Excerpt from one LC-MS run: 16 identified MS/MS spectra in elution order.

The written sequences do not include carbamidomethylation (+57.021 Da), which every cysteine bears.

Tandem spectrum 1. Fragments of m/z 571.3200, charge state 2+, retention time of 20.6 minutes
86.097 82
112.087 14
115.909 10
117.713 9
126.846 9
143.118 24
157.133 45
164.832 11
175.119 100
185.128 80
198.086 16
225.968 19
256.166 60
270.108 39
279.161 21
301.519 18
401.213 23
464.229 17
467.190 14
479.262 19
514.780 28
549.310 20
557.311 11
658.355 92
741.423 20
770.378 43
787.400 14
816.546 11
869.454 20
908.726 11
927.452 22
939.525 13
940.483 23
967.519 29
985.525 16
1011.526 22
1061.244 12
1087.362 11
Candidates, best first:
* IAAVTERPER (near certain)
Calculated monoisotopic mass: 1140.6251 Da
Precursor mass error: +0.3 ppm
Explained intensity: 62%
Protein's organism: Streptomyces peucetius
Observed mass: 1140.625 Da
Residues whose order the peaks leave open: T5-E6, P8-E9
Identified fragments:
175.12: y1
401.21: y3
557.31: y4
787.40: y6
479.26: y8++
514.78: y9++
185.13: b2
256.17: b3
741.42: b7
967.52: b9
770.38: y6-NH3
869.45: y7-NH3
940.48: y8-NH3
1011.53: y9-NH3
157.13: a2
939.53: a9
86.10: Imm-L/I
112.09: Imm-R-NH3

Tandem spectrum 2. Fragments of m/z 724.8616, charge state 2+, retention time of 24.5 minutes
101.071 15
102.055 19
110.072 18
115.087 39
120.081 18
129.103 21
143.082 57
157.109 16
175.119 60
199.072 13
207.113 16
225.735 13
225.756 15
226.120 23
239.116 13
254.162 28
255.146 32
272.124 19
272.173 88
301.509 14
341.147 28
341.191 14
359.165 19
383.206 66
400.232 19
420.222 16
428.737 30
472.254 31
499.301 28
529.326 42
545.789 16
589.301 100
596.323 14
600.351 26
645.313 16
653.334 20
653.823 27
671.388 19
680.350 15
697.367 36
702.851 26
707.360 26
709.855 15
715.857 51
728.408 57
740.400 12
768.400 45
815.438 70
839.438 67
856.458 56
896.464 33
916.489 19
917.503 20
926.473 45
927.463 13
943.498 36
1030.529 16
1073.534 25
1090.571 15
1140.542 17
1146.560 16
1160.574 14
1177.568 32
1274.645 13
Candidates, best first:
* AAESFSPTETRPR (near certain)
Calculated monoisotopic mass: 1447.7056 Da
Precursor mass error: +2.1 ppm
Explained intensity: 55%
Observed mass: 1447.709 Da
Residues whose order the peaks leave open: P7-E9, T10-R11
Identified fragments:
175.12: y1
272.17: y2
529.33: y4
856.46: y7
428.74: y7++
943.50: y8
472.25: y8++
1090.57: y9
545.79: y9++
589.30: y10++
653.82: y11++
143.08: b2
272.12: b3
1177.57: b11
157.11: y1-H2O
254.16: y2-H2O
255.15: y2-NH3
839.44: y7-NH3
420.22: y7-NH3++
926.47: y8-NH3
1073.53: y9-NH3
1160.57: y10-NH3
645.31: y11-NH3++
341.15: b4-H2O
115.09: a2
715.86: prec-H2O++
102.06: Imm-E
120.08: Imm-F

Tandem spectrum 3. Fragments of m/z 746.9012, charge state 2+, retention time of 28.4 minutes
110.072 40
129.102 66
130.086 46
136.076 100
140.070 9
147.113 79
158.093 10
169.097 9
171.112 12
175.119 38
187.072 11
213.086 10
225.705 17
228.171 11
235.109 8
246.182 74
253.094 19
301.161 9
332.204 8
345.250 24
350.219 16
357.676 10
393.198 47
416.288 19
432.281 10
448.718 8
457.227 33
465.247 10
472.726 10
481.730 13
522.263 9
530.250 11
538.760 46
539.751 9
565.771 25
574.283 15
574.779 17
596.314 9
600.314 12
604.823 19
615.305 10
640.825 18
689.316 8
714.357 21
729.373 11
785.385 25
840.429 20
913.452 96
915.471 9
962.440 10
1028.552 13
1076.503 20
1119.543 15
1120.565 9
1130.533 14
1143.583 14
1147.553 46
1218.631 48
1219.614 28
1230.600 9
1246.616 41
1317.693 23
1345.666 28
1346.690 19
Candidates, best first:
* VLHDHGMTAVSVVK (near certain)
Calculated monoisotopic mass: 1491.7868 Da
Precursor mass error: +0.7 ppm
Explained intensity: 36%
Observed mass: 1491.788 Da
Residues whose order the peaks leave open: V1-L2, H5-A9
Identified fragments:
147.11: y1
246.18: y2
345.25: y3
432.28: y4
1028.55: y10
1143.58: y11
640.83: y12++
350.22: b3
465.25: b4
481.73: b9++
574.78: b11++
1346.69: b13
129.10: y1-H2O
130.09: y1-NH3
228.17: y2-H2O
472.73: b9-H2O++
522.26: b10-H2O++
1130.53: b11-H2O
565.77: b11-H2O++
615.31: b12-H2O++
110.07: Imm-H

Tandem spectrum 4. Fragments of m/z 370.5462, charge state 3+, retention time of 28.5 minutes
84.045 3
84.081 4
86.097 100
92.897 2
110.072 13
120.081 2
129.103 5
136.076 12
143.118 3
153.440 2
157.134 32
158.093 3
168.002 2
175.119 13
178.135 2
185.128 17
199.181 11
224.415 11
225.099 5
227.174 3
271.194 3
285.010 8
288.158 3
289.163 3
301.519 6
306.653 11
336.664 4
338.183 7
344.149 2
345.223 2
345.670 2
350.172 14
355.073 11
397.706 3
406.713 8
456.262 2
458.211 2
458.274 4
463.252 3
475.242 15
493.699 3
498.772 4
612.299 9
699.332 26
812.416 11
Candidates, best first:
* LALLSHHYR (near certain)
Calculated monoisotopic mass: 1108.6142 Da
Precursor mass error: +2.3 ppm
Explained intensity: 78%
Protein's organism: Streptomyces peucetius
Observed mass: 1108.617 Da
Residues whose order the peaks leave open: none
Identified fragments:
175.12: y1
338.18: y2
475.24: y3
612.30: y4
306.65: y4++
699.33: y5
350.17: y5++
812.42: y6
406.71: y6++
463.25: y7++
498.77: y8++
185.13: b2
158.09: y1-NH3
458.21: y3-NH3
397.71: y6-H2O++
157.13: a2
199.18: LL-CO internal
225.10: SH internal
227.17: LL internal
86.10: Imm-L/I
110.07: Imm-H
136.08: Imm-Y

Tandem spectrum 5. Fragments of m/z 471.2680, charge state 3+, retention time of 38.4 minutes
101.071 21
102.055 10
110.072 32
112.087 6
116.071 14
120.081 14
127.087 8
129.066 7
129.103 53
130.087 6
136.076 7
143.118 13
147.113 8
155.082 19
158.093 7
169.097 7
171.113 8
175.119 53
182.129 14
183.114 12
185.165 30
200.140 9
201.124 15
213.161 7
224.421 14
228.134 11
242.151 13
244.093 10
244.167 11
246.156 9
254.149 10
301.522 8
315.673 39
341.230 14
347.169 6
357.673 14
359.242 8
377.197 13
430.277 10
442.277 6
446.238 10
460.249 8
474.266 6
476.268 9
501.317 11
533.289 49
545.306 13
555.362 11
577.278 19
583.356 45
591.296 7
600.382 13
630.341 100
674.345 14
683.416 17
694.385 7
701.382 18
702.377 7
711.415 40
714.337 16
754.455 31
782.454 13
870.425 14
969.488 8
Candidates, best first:
* RALELQAPGVMAR (near certain)
Calculated monoisotopic mass: 1410.7766 Da
Precursor mass error: +4.0 ppm
Explained intensity: 48%
Protein's organism: Streptomyces peucetius
Observed mass: 1410.782 Da
Residues whose order the peaks leave open: R1-L3, E4-L5
Identified fragments:
175.12: y1
246.16: y2
377.20: y3
476.27: y4
533.29: y5
630.34: y6
315.67: y6++
701.38: y7
341.23: b3
583.36: b5
711.42: b6
782.45: b7
158.09: y1-NH3
694.39: b6-NH3
460.25: b9-NH3++
555.36: a5
754.46: a7
254.15: PGV internal
101.07: Imm-Q
102.06: Imm-E
112.09: Imm-R-NH3

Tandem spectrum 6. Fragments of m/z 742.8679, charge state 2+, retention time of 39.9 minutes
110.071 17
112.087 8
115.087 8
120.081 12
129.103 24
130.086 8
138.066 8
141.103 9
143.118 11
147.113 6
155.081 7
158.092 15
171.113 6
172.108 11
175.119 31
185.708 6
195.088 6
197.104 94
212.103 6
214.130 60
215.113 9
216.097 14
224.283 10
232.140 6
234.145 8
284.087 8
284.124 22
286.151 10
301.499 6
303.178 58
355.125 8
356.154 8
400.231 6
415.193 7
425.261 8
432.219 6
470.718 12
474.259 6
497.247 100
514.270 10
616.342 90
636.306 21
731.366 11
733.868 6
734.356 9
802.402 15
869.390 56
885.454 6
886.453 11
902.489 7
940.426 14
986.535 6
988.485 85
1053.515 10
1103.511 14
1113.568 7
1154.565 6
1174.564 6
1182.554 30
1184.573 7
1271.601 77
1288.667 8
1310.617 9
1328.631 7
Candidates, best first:
* GRPADWADAIEAGR (near certain)
Calculated monoisotopic mass: 1483.7168 Da
Precursor mass error: +3.0 ppm
Explained intensity: 75%
Observed mass: 1483.721 Da
Residues whose order the peaks leave open: G1-R2, P3-A4
Identified fragments:
175.12: y1
232.14: y2
303.18: y3
432.22: y4
616.34: y6
731.37: y7
802.40: y8
988.49: y9
1103.51: y10
1271.60: y12
636.31: y12++
214.13: b2
497.25: b5
869.39: b8
940.43: b9
470.72: b9++
1053.52: b10
1182.55: b11
1310.62: b13
158.09: y1-NH3
215.11: y2-NH3
286.15: y3-NH3
415.19: y4-NH3
197.10: b2-NH3
1154.57: a11
733.87: prec-H2O++
734.36: prec-NH3++
284.12: PAD internal
112.09: Imm-R-NH3

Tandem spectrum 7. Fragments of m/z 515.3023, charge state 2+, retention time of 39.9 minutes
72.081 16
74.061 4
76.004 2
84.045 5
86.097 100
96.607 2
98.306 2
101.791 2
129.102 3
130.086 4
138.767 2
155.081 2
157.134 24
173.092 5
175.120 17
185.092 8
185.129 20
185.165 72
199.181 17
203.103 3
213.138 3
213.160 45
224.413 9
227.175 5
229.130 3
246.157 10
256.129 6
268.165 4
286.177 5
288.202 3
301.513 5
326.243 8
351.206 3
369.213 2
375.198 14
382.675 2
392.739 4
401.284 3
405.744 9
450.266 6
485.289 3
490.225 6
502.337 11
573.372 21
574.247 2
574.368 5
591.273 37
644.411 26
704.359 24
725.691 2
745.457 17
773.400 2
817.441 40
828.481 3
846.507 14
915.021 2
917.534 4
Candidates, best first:
* LVLITDEAR (near certain)
Calculated monoisotopic mass: 1028.5866 Da
Precursor mass error: +3.3 ppm
Explained intensity: 63%
Protein's organism: Streptomyces peucetius
Observed mass: 1028.590 Da
Residues whose order the peaks leave open: L1-V2
Identified fragments:
175.12: y1
246.16: y2
375.20: y3
490.23: y4
591.27: y5
704.36: y6
817.44: y7
213.16: b2
326.24: b3
229.13: y2-NH3
574.25: y5-NH3
185.17: a2
199.18: LI-CO internal
227.18: LI internal
72.08: Imm-V
74.06: Imm-T
84.05: Imm-E-H2O
86.10: Imm-L/I
Another precursor seems to contribute: LATTAATLLR (2+), giving b2 185.13, b3 286.18, y2 288.20, y3 401.28, y4 502.34, y5 573.37, y6 644.41, y7 745.46, y8 846.51

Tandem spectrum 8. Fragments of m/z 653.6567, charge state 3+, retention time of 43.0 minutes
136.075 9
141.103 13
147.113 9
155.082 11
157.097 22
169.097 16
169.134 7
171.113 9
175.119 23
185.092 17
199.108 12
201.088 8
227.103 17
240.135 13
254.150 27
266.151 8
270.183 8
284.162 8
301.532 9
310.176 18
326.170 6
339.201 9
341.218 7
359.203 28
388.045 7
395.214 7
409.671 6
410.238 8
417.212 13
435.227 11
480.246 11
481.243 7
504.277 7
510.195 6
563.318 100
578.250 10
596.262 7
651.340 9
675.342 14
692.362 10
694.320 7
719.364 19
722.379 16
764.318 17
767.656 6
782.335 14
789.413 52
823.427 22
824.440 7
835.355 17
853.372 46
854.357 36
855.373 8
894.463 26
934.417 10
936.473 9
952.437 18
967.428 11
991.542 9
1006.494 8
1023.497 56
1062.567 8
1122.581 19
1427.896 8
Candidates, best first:
* ELTHDGEAVAFPEPGVYK (near certain)
Calculated monoisotopic mass: 1957.9422 Da
Precursor mass error: +3.1 ppm
Explained intensity: 43%
Observed mass: 1957.948 Da
Residues whose order the peaks leave open: E1-H4, G6-E7, P14-V16
Identified fragments:
147.11: y1
310.18: y2
563.32: y5
692.36: y6
789.41: y7
395.21: y7++
936.47: y8
481.24: b4
596.26: b5
782.34: b7
853.37: b8
952.44: b9
675.34: y6-NH3
326.17: b3-H2O
578.25: b5-H2O
764.32: b7-H2O
835.36: b8-H2O
934.42: b9-H2O
254.15: PGV internal
417.21: PGVY internal
480.25: PEPGV internal
136.08: Imm-Y

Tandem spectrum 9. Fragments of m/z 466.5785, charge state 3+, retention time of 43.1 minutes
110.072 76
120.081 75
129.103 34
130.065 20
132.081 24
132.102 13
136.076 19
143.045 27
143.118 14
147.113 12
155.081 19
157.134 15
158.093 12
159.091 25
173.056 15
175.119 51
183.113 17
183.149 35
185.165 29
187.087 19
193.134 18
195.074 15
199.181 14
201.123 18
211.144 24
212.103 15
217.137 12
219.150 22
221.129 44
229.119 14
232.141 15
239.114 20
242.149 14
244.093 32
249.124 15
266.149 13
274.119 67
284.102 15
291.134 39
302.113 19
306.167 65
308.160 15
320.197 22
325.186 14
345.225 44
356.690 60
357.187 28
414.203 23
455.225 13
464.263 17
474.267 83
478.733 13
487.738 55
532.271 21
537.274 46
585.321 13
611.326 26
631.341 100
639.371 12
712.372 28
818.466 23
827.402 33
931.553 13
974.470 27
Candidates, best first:
* NPLVFDTHELGR (near certain)
Calculated monoisotopic mass: 1396.7099 Da
Precursor mass error: +2.7 ppm
Explained intensity: 49%
Protein's organism: Streptomyces peucetius
Observed mass: 1396.714 Da
Residues whose order the peaks leave open: N1-P2
Identified fragments:
175.12: y1
232.14: y2
345.23: y3
474.27: y4
611.33: y5
306.17: y5++
712.37: y6
356.69: y6++
827.40: y7
414.20: y7++
974.47: y8
487.74: y8++
537.27: y9++
212.10: b2
325.19: b3
158.09: y1-NH3
478.73: y8-H2O++
195.07: b2-NH3
308.16: b3-NH3
183.15: PL-CO internal
211.14: PL internal
239.11: TH internal
110.07: Imm-H
120.08: Imm-F

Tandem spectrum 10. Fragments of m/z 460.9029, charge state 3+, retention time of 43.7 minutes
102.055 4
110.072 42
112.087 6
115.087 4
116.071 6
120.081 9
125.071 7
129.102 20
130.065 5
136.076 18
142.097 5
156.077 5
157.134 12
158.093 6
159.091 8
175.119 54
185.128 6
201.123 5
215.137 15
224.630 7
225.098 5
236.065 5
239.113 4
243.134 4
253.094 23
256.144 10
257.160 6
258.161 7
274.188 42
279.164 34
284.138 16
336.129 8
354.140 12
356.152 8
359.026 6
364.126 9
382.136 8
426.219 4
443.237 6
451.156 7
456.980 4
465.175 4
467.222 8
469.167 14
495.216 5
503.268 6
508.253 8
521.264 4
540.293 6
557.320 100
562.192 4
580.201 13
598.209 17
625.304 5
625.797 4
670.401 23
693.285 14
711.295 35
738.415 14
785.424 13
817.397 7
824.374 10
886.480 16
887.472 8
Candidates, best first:
* LEDHTDLPWVR (near certain)
Calculated monoisotopic mass: 1379.6834 Da
Precursor mass error: +2.5 ppm
Explained intensity: 73%
Observed mass: 1379.687 Da
Residues whose order the peaks leave open: L1-E2, D3-H4, P8-W9
Identified fragments:
175.12: y1
274.19: y2
557.32: y4
279.16: y4++
670.40: y5
785.42: y6
886.48: y7
243.13: b2
495.22: b4
711.30: b6
356.15: b6++
824.37: b7
158.09: y1-NH3
257.16: y2-NH3
443.24: y3-NH3
540.29: y4-NH3
503.27: y8-H2O++
625.30: y10-H2O++
625.80: y10-NH3++
693.29: b6-H2O
215.14: a2
467.22: a4
225.10: DH-CO internal
239.11: HT internal
253.09: DH internal
256.14: PW-CO internal
284.14: PW internal
336.13: DHT-H2O internal
354.14: DHT internal
364.13: EDH-H2O internal
382.14: EDH internal
469.17: DHTD internal
102.06: Imm-E
110.07: Imm-H
112.09: Imm-R-NH3
159.09: Imm-W

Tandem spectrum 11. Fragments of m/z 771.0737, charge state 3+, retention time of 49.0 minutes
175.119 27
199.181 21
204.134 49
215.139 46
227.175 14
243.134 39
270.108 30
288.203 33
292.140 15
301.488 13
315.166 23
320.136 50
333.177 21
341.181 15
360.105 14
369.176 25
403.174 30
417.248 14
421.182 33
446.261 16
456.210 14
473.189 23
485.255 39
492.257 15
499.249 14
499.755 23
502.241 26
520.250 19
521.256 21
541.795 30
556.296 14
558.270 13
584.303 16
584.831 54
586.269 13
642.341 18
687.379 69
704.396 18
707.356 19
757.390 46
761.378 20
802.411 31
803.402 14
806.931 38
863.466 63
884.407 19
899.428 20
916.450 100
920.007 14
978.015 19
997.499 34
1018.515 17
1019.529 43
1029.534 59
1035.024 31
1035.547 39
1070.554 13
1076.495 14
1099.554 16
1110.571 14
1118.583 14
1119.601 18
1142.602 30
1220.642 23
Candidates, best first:
* IEDDILVTEDGNRNLSAALPR (very likely)
Calculated monoisotopic mass: 2310.1816 Da
Precursor mass error: +7.7 ppm
Explained intensity: 27%
Observed mass: 2310.199 Da
Residues whose order the peaks leave open: T8-E9, G11-P20
Identified fragments:
175.12: y1
584.83: y11++
642.34: y12++
757.39: y14++
806.93: y15++
863.47: y16++
920.01: y17++
1035.02: y19++
1099.55: y20++
243.13: b2
473.19: b4
586.27: b5
215.14: a2
315.17: NLS internal
360.11: EDD internal

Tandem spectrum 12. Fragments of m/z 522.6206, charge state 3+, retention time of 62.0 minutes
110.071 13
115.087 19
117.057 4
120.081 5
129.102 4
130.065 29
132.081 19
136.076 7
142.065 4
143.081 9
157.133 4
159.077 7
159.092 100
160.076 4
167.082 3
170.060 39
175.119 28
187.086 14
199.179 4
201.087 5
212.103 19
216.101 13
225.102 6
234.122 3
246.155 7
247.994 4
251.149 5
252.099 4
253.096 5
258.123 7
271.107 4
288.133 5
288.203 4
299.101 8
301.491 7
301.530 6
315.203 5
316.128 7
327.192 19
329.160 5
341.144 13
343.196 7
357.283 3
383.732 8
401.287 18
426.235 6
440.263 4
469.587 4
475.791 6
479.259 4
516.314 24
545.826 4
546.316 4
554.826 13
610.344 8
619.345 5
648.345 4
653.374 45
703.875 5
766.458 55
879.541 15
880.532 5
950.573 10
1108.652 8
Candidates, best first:
* AAWEGTAILHDLIR (near certain)
Calculated monoisotopic mass: 1564.8362 Da
Precursor mass error: +2.4 ppm
Explained intensity: 63%
Observed mass: 1564.840 Da
Residues whose order the peaks leave open: G5-T6
Identified fragments:
175.12: y1
288.20: y2
401.29: y3
516.31: y4
653.37: y5
327.19: y5++
766.46: y6
383.73: y6++
879.54: y7
950.57: y8
475.79: y8++
1108.65: y10
554.83: y10++
619.35: y11++
143.08: b2
329.16: b3
545.83: y10-H2O++
546.32: y10-NH3++
610.34: y11-H2O++
703.88: y12-NH3++
115.09: a2
159.08: GT internal
251.15: LH internal
258.12: AW internal
288.13: WE-CO internal
316.13: WE internal
343.20: GTAI internal
479.26: ILHD internal
110.07: Imm-H
159.09: Imm-W

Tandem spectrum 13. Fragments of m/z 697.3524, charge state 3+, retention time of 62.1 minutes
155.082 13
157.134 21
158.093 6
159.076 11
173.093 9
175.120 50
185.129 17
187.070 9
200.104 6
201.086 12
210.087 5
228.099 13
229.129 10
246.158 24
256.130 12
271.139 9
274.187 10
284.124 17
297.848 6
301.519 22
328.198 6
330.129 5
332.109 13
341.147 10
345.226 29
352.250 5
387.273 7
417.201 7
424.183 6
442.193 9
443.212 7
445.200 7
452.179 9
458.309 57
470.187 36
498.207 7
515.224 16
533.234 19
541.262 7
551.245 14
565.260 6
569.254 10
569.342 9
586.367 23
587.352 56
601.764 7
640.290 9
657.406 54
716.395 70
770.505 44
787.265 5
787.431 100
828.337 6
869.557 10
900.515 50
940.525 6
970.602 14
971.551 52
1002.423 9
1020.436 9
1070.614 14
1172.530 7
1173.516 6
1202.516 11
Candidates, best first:
* GTSFGTPGEGEVALAEEIVAR (near certain)
Calculated monoisotopic mass: 2089.0328 Da
Precursor mass error: +1.2 ppm
Explained intensity: 69%
Protein's organism: Streptomyces peucetius
Observed mass: 2089.035 Da
Residues whose order the peaks leave open: G1-T2, S3-T6, P7-E11
Identified fragments:
175.12: y1
246.16: y2
345.23: y3
458.31: y4
587.35: y5
716.40: y6
787.43: y7
900.52: y8
971.55: y9
1070.61: y10
159.08: b2
551.25: b6
1020.44: b11
158.09: y1-NH3
229.13: y2-NH3
328.20: y3-NH3
569.34: y5-H2O
228.10: b3-H2O
533.23: b6-H2O
1002.42: b11-H2O
1172.53: b13-H2O
155.08: PG internal
157.13: AL-CO internal
173.09: AE-CO internal
185.13: AL internal
187.07: GE internal
201.09: AE internal
256.13: GTP internal
284.12: PGE internal
330.13: AEE internal
341.15: PGEG internal
443.21: LAEE internal
470.19: PGEGE internal
569.25: PGEGEV internal

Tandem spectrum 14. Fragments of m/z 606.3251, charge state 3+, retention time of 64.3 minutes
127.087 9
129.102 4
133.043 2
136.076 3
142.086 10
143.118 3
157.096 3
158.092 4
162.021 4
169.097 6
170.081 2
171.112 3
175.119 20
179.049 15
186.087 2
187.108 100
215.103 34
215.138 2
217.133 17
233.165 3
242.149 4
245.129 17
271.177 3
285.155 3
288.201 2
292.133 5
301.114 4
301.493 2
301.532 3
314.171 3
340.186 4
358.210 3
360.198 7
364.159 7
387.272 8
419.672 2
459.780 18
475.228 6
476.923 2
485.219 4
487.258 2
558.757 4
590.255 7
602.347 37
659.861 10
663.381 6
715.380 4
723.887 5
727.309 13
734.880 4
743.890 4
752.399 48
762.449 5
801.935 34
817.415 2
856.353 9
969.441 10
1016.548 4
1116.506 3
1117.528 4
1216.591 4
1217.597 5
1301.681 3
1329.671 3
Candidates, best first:
* DVVGQDGLDRVFEVLR (near certain)
Calculated monoisotopic mass: 1815.9479 Da
Precursor mass error: +3.1 ppm
Explained intensity: 64%
Protein's organism: Streptomyces peucetius
Observed mass: 1815.953 Da
Residues whose order the peaks leave open: D1-V2, G7-D9, F12-E13
Identified fragments:
175.12: y1
288.20: y2
387.27: y3
663.38: y5
762.45: y6
459.78: y7++
602.35: y10++
659.86: y11++
723.89: y12++
752.40: y13++
801.94: y14++
215.10: b2
314.17: b3
158.09: y1-NH3
271.18: y2-NH3
1016.55: y8-NH3
1301.68: y11-NH3
715.38: y12-NH3++
743.89: y13-NH3++
187.11: a2
129.10: VG-CO internal
143.12: GL-CO internal
157.10: VG internal
171.11: GL internal
186.09: GQ internal
285.16: VGQ internal
301.11: GQD internal

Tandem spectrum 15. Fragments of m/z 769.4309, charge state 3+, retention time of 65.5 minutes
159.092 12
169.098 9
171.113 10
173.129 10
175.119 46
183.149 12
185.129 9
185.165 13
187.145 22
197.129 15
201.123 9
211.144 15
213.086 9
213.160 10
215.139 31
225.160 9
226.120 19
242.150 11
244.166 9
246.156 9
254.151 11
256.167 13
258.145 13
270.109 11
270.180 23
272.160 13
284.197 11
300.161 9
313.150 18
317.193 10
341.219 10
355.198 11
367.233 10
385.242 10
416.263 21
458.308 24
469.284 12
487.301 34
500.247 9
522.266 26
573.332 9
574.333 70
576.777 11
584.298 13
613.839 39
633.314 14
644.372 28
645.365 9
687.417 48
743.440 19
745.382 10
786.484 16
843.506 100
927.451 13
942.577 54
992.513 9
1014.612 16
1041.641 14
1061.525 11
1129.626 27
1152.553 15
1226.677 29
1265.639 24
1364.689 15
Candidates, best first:
* GVLAGELHNTCLVVGVLSAVAAR (near certain)
Calculated monoisotopic mass: 2305.2576 Da
Precursor mass error: +5.7 ppm
Explained intensity: 56%
Protein's organism: Streptomyces peucetius
Observed mass: 2305.271 Da
Residues whose order the peaks leave open: G1-L3, G5-T10
Identified fragments:
175.12: y1
246.16: y2
317.19: y3
416.26: y4
487.30: y5
574.33: y6
687.42: y7
786.48: y8
843.51: y9
942.58: y10
1041.64: y11
270.18: b3
341.22: b4
992.51: b10
1152.55: b11
576.78: b11++
1265.64: b12
633.31: b12++
1364.69: b13
171.11: AV internal
173.13: LS-CO internal
185.13: LA internal
185.17: VL-CO internal
201.12: LS internal
213.16: VL internal
242.15: LAG internal
254.15: LSA-H2O internal
256.17: VVG internal
258.15: SAV internal
272.16: LSA internal
284.20: VLA internal

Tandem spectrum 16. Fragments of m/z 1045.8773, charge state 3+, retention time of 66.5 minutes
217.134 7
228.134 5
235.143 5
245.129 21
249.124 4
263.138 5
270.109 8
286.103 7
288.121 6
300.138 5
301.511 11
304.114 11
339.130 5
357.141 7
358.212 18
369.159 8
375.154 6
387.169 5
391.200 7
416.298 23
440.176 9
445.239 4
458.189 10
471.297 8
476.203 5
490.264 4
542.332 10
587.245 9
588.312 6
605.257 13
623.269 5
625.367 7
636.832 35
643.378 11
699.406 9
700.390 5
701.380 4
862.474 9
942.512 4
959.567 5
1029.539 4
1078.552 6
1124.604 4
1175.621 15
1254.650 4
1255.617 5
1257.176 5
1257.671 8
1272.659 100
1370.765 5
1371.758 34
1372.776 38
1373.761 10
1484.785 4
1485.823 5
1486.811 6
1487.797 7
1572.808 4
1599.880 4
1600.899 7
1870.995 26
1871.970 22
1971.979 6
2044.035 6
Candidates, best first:
* TSDATFPFILATPAMSIVPPSEYPADKLR (very likely)
Calculated monoisotopic mass: 3134.5998 Da
Precursor mass error: +3.3 ppm
Explained intensity: 62%
Protein's organism: Streptomyces peucetius
Observed mass: 3134.610 Da
Residues whose order the peaks leave open: T1-D3, P7-T12, P13-S16, I17-V18, S21-E22, P24-D26, K27-R29
Identified fragments:
416.30: y3
699.41: y6
862.47: y7
1078.55: y9
1175.62: y10
588.31: y10++
1272.66: y11
636.83: y11++
1484.79: y13
1871.00: y17
1257.18: y23++
304.11: b3
375.15: b4
476.20: b5
623.27: b6
1254.65: y11-H2O
1255.62: y11-NH3
286.10: b3-H2O
357.14: b4-H2O
458.19: b5-H2O
605.26: b6-H2O
217.13: FP-CO internal
245.13: FP internal
249.12: TF internal
270.11: DAT-H2O internal
288.12: DAT internal
300.14: PAM internal
358.21: PFI internal
387.17: PAMS internal
471.30: PFIL internal
542.33: PFILA internal
643.38: PFILAT internal
1257.67: y23++ isotope

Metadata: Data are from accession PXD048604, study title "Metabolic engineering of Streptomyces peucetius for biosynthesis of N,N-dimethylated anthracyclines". In terms of species, the sample is from Streptomyces peucetius subsp. caesius. The industrial Streptomyces peucetius strain G001 was engineered with aclarubicin and rhodomycin pathway genes and a dnrS deletion to produce N,N-dimethylated anthracyclines. Label-free quantitative proteomics of the engineered strain MAG304, grown in E1 medium and harvested after 2, 3 or 4 days, was used to check whether the P450 DoxA is abundant enough. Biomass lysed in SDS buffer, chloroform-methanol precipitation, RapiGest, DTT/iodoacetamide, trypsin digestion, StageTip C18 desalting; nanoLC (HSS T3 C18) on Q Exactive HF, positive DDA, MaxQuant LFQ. The protease used was trypsin. MS2 spectra: HCD, acquired on Q Exactive HF.